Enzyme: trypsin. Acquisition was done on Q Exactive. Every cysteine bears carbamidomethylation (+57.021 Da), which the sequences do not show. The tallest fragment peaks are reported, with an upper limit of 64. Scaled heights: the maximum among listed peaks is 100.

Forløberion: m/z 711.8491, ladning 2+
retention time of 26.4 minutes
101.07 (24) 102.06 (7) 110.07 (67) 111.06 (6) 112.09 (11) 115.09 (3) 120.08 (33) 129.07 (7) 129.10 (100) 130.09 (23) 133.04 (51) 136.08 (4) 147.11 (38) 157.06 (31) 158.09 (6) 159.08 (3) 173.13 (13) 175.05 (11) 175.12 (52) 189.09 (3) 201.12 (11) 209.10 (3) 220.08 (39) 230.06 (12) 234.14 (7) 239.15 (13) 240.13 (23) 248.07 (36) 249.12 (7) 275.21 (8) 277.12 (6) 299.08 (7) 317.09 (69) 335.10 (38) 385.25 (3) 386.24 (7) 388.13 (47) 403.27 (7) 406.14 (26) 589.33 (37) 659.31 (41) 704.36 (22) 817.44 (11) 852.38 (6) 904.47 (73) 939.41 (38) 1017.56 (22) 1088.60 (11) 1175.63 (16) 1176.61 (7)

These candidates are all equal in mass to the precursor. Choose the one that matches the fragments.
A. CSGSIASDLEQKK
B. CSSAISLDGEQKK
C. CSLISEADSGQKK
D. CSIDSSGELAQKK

CSSAISLDGEQKK, option B. The number of matched b and y ions is 5 for A, 13 for B, 5 for C and 5 for D.

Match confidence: near certain
Fragment ions:
129.10  y1-H2O
904.47  y8
317.09  b3-H2O
133.04  a1
388.13  b4-H2O
220.08  a2
147.11  y1
335.10  b3
589.33  y5
248.07  b2
406.14  b4
101.07  Q immonium
130.09  y1-NH3
1017.56  y9
704.36  y6
1175.63  y11
173.13  int IS-CO
230.06  b2-H2O
201.12  int IS
1088.60  y10
817.44  y7
275.21  y2
102.06  E immonium
403.27  y3
386.24  y3-NH3
159.08  int SA
385.25  y3-H2O